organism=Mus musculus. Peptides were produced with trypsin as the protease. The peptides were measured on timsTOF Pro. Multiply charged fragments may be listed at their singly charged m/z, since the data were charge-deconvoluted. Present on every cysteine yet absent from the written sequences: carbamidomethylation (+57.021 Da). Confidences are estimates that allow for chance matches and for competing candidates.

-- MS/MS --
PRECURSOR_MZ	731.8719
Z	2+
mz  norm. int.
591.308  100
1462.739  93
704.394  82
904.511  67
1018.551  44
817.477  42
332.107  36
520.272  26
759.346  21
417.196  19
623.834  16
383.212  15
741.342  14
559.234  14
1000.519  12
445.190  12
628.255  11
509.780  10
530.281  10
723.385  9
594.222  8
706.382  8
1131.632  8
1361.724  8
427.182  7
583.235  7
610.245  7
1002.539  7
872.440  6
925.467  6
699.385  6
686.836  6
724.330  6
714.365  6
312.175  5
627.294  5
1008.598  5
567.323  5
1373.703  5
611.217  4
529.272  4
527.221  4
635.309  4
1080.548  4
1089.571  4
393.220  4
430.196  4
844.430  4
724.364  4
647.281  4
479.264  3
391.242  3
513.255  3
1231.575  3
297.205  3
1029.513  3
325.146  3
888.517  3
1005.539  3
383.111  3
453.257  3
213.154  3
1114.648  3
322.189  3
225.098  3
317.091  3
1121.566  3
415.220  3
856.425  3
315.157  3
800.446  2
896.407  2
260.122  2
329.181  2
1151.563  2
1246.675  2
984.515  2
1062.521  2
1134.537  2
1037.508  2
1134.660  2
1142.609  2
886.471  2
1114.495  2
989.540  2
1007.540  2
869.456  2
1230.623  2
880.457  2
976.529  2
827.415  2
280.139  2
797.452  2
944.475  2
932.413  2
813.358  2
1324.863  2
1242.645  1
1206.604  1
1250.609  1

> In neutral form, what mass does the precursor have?
1461.729 Da. Working: subtract the proton mass 1.00728 from the m/z, then multiply by 2.

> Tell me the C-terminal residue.
R, that is, arginine.

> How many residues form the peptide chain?
Its length is 13 residues.

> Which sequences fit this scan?
1. TDDLNSLIAHAHR	confident, 99%

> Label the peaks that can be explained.
280.139 -> internal AHA, 312.175 -> y2, 322.189 -> internal IAH, 332.107 -> b3, 383.212 -> y3, 393.220 -> internal IAHA, 417.196 -> a4, 427.182 -> b4-H2O, 445.190 -> b4, 509.780 -> y9^2, 520.272 -> y4, 559.234 -> b5, 591.308 -> y5, 623.834 -> y11^2, 628.255 -> b6-H2O, 704.394 -> y6, 741.342 -> b7-H2O, 759.346 -> b7, 800.446 -> y7-NH3, 817.477 -> y7, 872.440 -> b8, 904.511 -> y8, 925.467 -> b9-H2O, 1018.551 -> y9, 1062.521 -> b10-H2O, 1131.632 -> y10, 1134.537 -> b11-NH3, 1151.563 -> b11, 1246.675 -> y11, 1462.739 -> parent

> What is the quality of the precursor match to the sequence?
Calc. m/z 731.8735, error -2.2 ppm.

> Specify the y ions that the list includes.
y2, y3, y4, y5, y6, y7, y8, y9, y10 and y11.

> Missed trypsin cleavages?
No missed cleavages.